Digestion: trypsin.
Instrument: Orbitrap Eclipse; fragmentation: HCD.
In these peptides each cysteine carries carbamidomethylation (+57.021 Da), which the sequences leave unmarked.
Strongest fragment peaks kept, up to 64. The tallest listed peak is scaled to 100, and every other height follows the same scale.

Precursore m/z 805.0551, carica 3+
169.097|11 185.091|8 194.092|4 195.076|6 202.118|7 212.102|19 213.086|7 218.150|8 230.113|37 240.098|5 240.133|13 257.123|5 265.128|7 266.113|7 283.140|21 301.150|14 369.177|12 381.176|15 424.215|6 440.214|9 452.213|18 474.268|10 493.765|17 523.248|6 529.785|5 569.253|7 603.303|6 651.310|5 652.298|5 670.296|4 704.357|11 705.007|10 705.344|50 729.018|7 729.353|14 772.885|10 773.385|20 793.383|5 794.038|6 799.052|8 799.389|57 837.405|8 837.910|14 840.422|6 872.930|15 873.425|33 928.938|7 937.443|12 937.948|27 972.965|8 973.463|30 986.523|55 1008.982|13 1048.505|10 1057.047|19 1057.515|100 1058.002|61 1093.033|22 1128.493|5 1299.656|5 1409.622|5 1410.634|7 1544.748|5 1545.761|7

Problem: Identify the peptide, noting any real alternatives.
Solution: QTAPAAEAEGSTNQAPGKTEGAQAK, 99%

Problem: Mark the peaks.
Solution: int AP = 169.097; a2 = 202.118; b2-H2O = 212.102; b2-NH3 = 213.086; y2 = 218.150; b2 = 230.113; int APA = 240.133; int GAQ = 257.123; b3-H2O = 283.140; b3 = 301.150; int PAAE = 369.177; b4-NH3 = 381.176; int PAAEA = 440.214; b5-NH3 = 452.213; y5 = 474.268; y10++ = 493.765; b6-NH3 = 523.248; int PAAEAE = 569.253; y6 = 603.303; b7-H2O = 651.310; b7-NH3 = 652.298; y7 = 704.357; y22+++ = 705.007; y16++ = 772.885; parent-H2O+++ = 799.052; parent-NH3+++ = 799.389; y17++ = 837.405; y17++ iso1 = 837.910; y18++ = 872.930; y19-NH3++ = 928.938; y19++ = 937.443; y19++ iso1 = 937.948; y20++ = 972.965; y10 = 986.523; y22-NH3++ = 1048.505; y13 = 1299.656; b15-H2O = 1409.622; b15-H2O iso1 = 1410.634; y16 = 1544.748; y16 iso1 = 1545.761